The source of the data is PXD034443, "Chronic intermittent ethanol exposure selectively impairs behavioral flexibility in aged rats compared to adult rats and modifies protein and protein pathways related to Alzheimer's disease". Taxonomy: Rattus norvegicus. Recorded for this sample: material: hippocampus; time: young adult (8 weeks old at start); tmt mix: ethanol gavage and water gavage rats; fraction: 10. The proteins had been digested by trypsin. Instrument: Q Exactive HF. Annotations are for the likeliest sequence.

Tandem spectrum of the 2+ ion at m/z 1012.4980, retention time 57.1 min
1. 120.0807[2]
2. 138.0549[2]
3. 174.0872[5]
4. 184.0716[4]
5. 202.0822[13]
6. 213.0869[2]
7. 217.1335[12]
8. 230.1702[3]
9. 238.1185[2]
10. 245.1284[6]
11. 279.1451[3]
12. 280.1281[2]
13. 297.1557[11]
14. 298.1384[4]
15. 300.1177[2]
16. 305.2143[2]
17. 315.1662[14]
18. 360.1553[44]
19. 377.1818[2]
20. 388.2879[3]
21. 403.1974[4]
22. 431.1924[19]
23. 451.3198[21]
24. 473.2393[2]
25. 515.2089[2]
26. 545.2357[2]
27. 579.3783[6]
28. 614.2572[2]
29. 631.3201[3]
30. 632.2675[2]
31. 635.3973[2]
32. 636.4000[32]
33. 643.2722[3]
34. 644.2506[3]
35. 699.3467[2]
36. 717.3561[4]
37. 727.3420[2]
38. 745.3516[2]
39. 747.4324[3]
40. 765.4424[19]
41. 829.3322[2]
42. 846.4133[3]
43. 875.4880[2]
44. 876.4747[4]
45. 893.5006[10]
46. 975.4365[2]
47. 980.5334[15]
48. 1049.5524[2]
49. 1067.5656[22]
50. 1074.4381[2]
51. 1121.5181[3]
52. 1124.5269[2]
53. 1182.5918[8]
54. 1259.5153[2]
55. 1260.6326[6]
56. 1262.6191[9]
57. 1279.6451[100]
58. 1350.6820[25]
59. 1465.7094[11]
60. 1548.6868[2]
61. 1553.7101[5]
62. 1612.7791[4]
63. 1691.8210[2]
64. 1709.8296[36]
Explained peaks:
mz,ion
451.32,y1 +K[+304.2071]
579.38,y2 +Q
636.40,y3 +G
765.44,y4 +E
893.50,y5 +Q
980.53,y6 +S
1067.57,y7 +S
1182.59,y8 +D
1279.65,y9 +P
1350.68,y10 +A
1465.71,y11 +D
1612.78,y12 +F
1709.83,y13 +P
202.08,b2 +NS
315.17,b3 +L
745.35,b7
747.43,y4-H2O
875.49,y5-H2O
876.47,y5-NH3
1049.55,y7-H2O
1262.62,y9-NH3
631.32,y9-H2O 2+
1691.82,y13-H2O
846.41,y13-H2O 2+
184.07,b2-H2O
297.16,b3-H2O
298.14,b3-NH3
727.34,b7-H2O
174.09,a2
717.36,a7
213.09,int PD
217.13,int PF-CO
245.13,int PF
300.12,int PDS
360.16,int PFD
431.19,int PFDA
473.24,int LPFD
515.21,int PDSSQ
643.27,int PFDAPD
644.25,int PDSSQE
120.08,Imm-F
305.21,cleaved tag
Best candidate: NSLPFDAPDSSQEGQK[+304.2071] [confident, 99%]
Mods: a TMTpro tag on K16
Chemical formula: C80[13C]7H135N21[15N]2O32
Monoisotopic mass: 2022.9819 Da
Share of listed intensity explained: 90%
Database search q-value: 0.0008
Observed mass: 2022.981 Da
Order not shown by the fragments: N1-S2